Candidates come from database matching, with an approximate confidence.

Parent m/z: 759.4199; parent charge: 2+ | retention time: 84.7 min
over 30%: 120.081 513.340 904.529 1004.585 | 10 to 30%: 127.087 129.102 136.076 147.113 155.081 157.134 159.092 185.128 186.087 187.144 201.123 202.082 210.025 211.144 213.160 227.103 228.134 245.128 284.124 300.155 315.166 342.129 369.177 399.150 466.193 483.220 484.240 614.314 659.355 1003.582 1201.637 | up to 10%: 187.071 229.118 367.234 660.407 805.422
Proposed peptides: {"ADLSNLPFFPGLVK": 0.90}
Modified residues: none
Formula: C73H112N16O19
Precursor error: -2.4 ppm
Intensity explained: 40%
Source protein: Nucleoside diphosphate kinase (PLOB_00046541, A0ABN8PPQ7)
Protein positions: 198-211
Species: Porites lobata
Residues whose order the peaks leave open: A1-D2, S4-L6, P7-F8, P10-V13
Ion assignments:
| m/z | ion |
|---|---|
| 120.081 | immonium F |
| 129.102 | y1-18 |
| 147.113 | y1 |
| 187.071 | b2 |
| 300.155 | b3 |
| 315.166 | int LSN |
| 367.234 | int PGLV |
| 369.177 | b4-18 |
| 483.220 | b5-18 |
| 513.340 | y5 |
| 614.314 | b6 |
| 659.355 | int PFFPGL |
| 660.407 | y6 |
| 904.529 | y8 |

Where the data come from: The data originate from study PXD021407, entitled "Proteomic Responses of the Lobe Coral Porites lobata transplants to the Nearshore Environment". The analysed material came from Porites lobata. Experimental condition: material: coral fragment; extract: host S9 post-mitochondrial protein fraction, tryptic digest. The proteins had been digested by trypsin. The measurements used Q Exactive as the mass spectrometer and HCD for fragmentation.